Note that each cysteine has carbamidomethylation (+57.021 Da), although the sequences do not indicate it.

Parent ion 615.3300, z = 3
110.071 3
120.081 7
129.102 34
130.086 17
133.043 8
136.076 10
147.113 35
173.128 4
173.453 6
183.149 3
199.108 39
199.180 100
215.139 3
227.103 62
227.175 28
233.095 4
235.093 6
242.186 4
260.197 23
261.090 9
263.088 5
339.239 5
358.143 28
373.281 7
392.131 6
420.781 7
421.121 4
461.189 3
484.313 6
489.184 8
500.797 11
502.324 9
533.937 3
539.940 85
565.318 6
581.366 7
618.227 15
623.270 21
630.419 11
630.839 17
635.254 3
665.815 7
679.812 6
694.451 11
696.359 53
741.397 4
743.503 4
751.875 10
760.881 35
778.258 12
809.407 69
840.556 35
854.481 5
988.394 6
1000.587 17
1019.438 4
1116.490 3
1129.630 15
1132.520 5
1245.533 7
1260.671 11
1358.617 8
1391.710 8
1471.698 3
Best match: LLPEMMECPLKEILK (99%)
PTMs: only the fixed ones
Theoretical neutral mass: 1842.9657 Da
Backbone bonds with an ion: 13 of 14
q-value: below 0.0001
From protein: Hydrogenase 4 accessory protein (hyfJ, A0AA86APS7)
Protein's organism: Sulfurospirillum multivorans
Measured neutral mass: 1842.968 Da
Matched peaks: [(129.102, "y1-H2O"), (130.086, "y1-NH3"), (133.043, "Imm-C(cam)"), (147.113, "y1"), (199.108, "int. PE-CO"), (199.180, "a2"), (227.103, "int. PE"), (227.175, "b2"), (233.095, "int. EM-CO"), (235.093, "int. MM-CO"), (242.186, "y2-H2O"), (260.197, "y2"), (261.090, "int. EM"), (263.088, "int. MM"), (339.239, "int. PLK"), (358.143, "int. PEM"), (373.281, "y3"), (392.131, "int. EMM"), (420.781, "y7++"), (421.121, "int. MEC"), (484.313, "y4-H2O"), (489.184, "int. PEMM"), (500.797, "y8++"), (502.324, "y4"), (539.940, "y13+++"), (565.318, "y9++"), (581.366, "int. PLKEI"), (618.227, "int. PEMME"), (630.419, "y5"), (630.839, "y10++"), (694.451, "int. PLKEIL"), (696.359, "y11++"), (743.503, "y6"), (751.875, "y12-H2O++"), (760.881, "y12++"), (778.258, "int. PEMMEC"), (809.407, "y13++"), (840.556, "y7"), (1000.587, "y8"), (1129.630, "y9"), (1260.671, "y10"), (1391.710, "y11"), (1471.698, "b12")]

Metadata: Species in the dataset: Sulfurospirillum multivorans and Sulfurospirillum cavolei NBRC 109482. Experimental condition: material: cells; extract: crude extract, short SDS gel cleanup. Digest: trypsin. Fragment spectra were generated by HCD and measured on Orbitrap Fusion.